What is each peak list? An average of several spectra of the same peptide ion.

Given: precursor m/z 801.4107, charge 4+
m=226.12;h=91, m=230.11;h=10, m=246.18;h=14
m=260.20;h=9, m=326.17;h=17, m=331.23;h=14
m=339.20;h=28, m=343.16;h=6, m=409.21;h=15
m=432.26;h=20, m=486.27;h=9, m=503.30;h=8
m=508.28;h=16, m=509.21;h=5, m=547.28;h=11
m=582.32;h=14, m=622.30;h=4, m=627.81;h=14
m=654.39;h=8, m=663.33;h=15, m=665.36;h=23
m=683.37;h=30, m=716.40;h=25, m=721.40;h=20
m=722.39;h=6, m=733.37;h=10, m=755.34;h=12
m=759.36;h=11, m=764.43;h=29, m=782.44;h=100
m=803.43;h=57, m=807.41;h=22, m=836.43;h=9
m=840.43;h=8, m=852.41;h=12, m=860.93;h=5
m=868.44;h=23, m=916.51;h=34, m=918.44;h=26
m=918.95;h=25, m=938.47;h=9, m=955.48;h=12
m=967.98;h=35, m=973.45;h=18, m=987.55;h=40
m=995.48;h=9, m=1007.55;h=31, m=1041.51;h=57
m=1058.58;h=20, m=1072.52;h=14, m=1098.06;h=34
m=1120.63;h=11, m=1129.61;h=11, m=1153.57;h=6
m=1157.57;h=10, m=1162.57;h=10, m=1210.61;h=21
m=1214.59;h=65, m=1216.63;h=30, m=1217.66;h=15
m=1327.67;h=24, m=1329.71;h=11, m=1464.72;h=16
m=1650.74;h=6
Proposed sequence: AGKPVETVPQIF(+0.98)VDQQHIGGYTDFAAWVK
Match confidence: 0.99
Calculated mass: 3201.6135 Da | Bond coverage: 18 of 28
Ion assignments: 246.18 y2 +VK | 432.26 y3 +W | 503.30 y4 +A | 721.40 y6 +FA | 836.43 y7 +D | 1157.57 y10 +GYT | 1214.59 y11 +G | 1327.67 y12 +I | 1464.72 y13 +H | 860.93 y15^2 +QQ | 918.44 y16^2 +D | 967.98 y17^2 +V | 1162.57 y20^2 +QIF(+0.98) | 582.32 b6 | 683.37 b7 +T | 782.44 b8 +V | 1007.55 b10 +PQ | 1120.63 b11 +I | 938.47 b17^2 | 486.27 y4-NH3 | 852.41 y15-NH3^2 | 1153.57 y20-H2O^2 | 665.36 b7-H2O | 764.43 b8-H2O | 226.12 internal PQ | 326.17 internal PVE | 339.20 internal PQI | 343.16 internal VDQ | 509.21 internal DQQH | 722.39 y6 13C | 918.95 y16^2 13C

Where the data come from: Species sampled: Escherichia coli. Fragment ions were generated by HCD.